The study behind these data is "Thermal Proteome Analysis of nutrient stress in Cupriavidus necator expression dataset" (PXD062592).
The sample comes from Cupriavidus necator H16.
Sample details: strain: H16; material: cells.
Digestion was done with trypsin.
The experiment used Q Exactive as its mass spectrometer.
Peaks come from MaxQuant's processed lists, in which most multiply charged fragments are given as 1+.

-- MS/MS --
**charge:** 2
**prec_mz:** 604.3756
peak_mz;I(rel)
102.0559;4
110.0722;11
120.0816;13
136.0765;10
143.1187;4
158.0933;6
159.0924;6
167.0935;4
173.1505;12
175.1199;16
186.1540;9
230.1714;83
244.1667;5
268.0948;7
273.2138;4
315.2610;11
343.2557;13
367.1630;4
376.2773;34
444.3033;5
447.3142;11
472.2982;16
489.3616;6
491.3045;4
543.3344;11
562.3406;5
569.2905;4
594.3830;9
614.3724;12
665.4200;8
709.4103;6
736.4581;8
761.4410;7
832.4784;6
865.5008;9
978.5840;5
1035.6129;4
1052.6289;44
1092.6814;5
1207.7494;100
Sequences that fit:
1. [TMT6plex]-LEAAFAK[TMT6plex] (prob. 99%)
Theoretical neutral mass: 1206.7378 Da
Share of listed intensity explained: 67%
Bonds covered: 6 of 6
Protein's organism: Cupriavidus necator
Observed mass: 1206.737 Da
Specificity: one end was not made by the enzyme
Order taken from the database: none
Fragment assignments: 102.0559: immonium E; 120.0816: immonium F; 230.1714: whole tag; 315.2610: a1; 343.2557: b1; 376.2773: y1; 444.3033: a2; 447.3142: y2; 472.2982: b2; 543.3344: b3; 594.3830: y3; 614.3724: b4; 665.4200: y4; 736.4581: y5; 761.4410: b5; 832.4784: b6; 865.5008: y6; 1207.7494: precursor